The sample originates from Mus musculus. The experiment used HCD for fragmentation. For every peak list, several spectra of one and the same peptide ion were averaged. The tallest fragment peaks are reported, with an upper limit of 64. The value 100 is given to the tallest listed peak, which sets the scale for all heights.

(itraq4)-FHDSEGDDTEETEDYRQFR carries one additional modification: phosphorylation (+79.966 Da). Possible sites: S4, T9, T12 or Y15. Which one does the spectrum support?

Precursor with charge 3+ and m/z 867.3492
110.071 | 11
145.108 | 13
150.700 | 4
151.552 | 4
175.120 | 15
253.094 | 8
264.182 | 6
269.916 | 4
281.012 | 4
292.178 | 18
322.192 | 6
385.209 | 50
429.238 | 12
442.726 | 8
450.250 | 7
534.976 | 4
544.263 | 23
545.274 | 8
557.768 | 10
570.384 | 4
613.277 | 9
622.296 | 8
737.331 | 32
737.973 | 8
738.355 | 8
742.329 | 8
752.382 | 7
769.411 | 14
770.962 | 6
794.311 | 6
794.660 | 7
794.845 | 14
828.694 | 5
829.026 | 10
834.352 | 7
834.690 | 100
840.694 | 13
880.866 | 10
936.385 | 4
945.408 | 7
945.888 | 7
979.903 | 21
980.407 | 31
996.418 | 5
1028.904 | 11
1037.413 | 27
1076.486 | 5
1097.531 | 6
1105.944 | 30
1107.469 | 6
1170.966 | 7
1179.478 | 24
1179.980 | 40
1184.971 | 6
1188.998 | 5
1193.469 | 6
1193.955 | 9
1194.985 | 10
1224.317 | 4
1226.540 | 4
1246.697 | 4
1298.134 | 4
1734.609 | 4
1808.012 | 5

With the modification on S4 there is a fit to y11(2+) at 737.331, y12(2+) at 794.845 and y14(2+) at 880.866; with it on T9 there is not. The assignment to S4 agrees with y8(2+) at 557.768, y11(2+) at 737.331 and y12(2+) at 794.845, while the assignment to T12 does not. For y5(2+) at 385.209, y11(2+) at 737.331 and y5 at 769.411, S4 gives a match and placement on Y15 gives none. Site assignment: S4 ((itraq4)-FHDS(ph)EGDDTEETEDYRQFR).

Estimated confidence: high, 99%
Peak labels:
- y1, 175.120
- y2, 322.192
- y3, 450.250
- y5, 769.411
- y5(2+), 385.209
- y6(2+), 442.726
- y8(2+), 557.768
- y9(2+), 622.296
- y11(2+), 737.331
- y12(2+), 794.845
- y14(2+), 880.866
- y15(2+), 945.408
- y16(2+), 1028.904
- b1, 292.178
- b2, 429.238
- b3, 544.263
- b12(2+), 794.311
- y5-NH3, 752.382
- y8-NH3, 1097.531
- y9-NH3, 1226.540
- y15-H2O(2+), 936.385
- y16-H3PO4(2+), 979.903
- y17-H3PO4(2+), 1037.413
- y18-H3PO4(2+), 1105.944
- b4-H3PO4, 613.277
- b5-H3PO4, 742.329
- a1, 264.182
- p-H3PO4(3+), 834.690
- internal-HD, 253.094
- H immonium, 110.071
- tag ion, 145.108
- b3+i, 545.274
- y16-H3PO4(2+)+i, 980.407